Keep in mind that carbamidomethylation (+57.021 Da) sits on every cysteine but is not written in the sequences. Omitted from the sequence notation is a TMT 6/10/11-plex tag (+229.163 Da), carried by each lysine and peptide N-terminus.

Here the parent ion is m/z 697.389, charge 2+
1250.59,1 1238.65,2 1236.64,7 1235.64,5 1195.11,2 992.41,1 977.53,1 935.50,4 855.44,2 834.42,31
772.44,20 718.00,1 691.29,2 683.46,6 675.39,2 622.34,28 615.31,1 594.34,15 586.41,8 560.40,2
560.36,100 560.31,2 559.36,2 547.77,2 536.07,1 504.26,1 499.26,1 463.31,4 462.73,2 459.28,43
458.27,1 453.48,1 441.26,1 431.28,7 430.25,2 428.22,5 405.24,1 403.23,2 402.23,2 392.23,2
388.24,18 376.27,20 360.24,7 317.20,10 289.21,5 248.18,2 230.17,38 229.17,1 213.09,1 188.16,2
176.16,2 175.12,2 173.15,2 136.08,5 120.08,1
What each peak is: 376.27 y1 +K, 463.31 y2 +S, 560.36 y3 +P, 675.39 y4 +D, 772.44 y5 +P, 935.50 y6 +Y, 317.20 b1 +S, 388.24 b2 +A, 459.28 b3 +A, 622.34 b4 +Y, 834.42 b6 +PD, 441.26 b3-H2O, 289.21 a1, 360.24 a2, 431.28 a3, 594.34 a4, 213.09 int PD, 136.08 imm Y, 230.17 whole tag
Candidate: SAAYPDPSK
Confidence: 99%
Share of listed intensity explained: 81% | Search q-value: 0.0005 | Source protein: Tyrosine--tRNA ligase, cytoplasmic (YARS1, P54577) | Position in protein: 338-346 | Observed mass: 1392.763 Da

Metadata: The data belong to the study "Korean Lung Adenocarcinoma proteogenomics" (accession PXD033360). Species: Homo sapiens. Recorded for this sample: material: lung tissue; clinical group: never-smoker lung adenocarcinoma without EGFR or ALK alteration; extract: tryptic peptides, high-pH reversed-phase fraction, global proteome; fraction: 13. Proteolysis was carried out with trypsin. Acquisition details: instrument Q Exactive, fragmentation HCD.